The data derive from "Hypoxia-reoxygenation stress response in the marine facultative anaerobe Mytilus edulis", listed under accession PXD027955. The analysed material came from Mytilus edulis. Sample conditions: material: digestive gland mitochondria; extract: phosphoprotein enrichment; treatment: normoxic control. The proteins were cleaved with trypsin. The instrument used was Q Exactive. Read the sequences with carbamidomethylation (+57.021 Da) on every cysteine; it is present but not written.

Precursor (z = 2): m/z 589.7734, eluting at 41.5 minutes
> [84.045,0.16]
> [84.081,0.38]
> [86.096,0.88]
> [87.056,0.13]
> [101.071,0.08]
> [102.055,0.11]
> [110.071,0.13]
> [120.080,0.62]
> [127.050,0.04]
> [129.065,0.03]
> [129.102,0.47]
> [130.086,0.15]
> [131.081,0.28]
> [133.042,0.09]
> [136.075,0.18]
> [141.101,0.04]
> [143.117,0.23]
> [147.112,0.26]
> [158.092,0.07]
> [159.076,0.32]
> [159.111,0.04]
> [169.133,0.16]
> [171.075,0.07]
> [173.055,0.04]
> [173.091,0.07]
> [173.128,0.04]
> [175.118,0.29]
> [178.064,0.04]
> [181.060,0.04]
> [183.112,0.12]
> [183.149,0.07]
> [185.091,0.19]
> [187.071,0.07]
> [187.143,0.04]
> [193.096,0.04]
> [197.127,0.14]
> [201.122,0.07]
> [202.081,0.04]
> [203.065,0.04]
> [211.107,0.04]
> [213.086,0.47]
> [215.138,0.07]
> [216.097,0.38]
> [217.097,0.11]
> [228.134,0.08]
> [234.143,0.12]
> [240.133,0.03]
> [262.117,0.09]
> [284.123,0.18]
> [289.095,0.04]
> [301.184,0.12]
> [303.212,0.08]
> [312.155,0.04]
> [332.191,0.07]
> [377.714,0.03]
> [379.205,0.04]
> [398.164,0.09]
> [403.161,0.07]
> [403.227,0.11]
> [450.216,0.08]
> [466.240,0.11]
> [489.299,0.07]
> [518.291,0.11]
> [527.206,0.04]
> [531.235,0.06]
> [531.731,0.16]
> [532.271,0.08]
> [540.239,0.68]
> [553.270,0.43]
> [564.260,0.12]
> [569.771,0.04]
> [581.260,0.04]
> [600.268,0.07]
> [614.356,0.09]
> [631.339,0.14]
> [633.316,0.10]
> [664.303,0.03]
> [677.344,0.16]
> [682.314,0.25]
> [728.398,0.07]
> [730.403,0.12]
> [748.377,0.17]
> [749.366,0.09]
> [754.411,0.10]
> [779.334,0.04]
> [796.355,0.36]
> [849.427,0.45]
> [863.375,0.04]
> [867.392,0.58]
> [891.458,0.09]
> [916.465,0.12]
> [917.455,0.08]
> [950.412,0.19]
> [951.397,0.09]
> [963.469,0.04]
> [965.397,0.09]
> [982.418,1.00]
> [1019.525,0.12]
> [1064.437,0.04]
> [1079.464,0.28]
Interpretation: VPDANESSGFR
Match probability: 99%
Modified residues: none | Chemical formula: C49H75N15O19 | Precursor error: -3.5 ppm | Matched intensity: 40% | Cleavages seen: 9 of 10 | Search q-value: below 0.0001 | Protein match: SLC8A (MEDL_51639, A0A8S3U1S0) | Residues: 31-41 | Organism: Mytilus edulis | Neutral mass: 1177.532 Da | Order taken from the database: G9-F10
What each peak is:
| m/z | ion |
|---|---|
| 175.118 | y1 |
| 379.205 | y3 |
| 466.240 | y4 |
| 553.270 | y5 |
| 682.314 | y6 |
| 796.355 | y7 |
| 867.392 | y8 |
| 982.418 | y9 |
| 1079.464 | y10 |
| 540.239 | y10²⁺ |
| 197.127 | b2 |
| 312.155 | b3 |
| 158.092 | y1-NH3 |
| 664.303 | y6-H2O |
| 779.334 | y7-NH3 |
| 965.397 | y9-NH3 |
| 531.235 | y10-H2O²⁺ |
| 531.731 | y10-NH3²⁺ |
| 169.133 | a2 |
| 581.260 | precursor-NH3²⁺ |
| 284.123 | int PDA |
| 398.164 | int PDAN |
| 527.206 | int PDANE |
| 84.045 | Imm-E-H2O |
| 87.056 | Imm-N |
| 102.055 | Imm-E |
| 120.080 | Imm-F |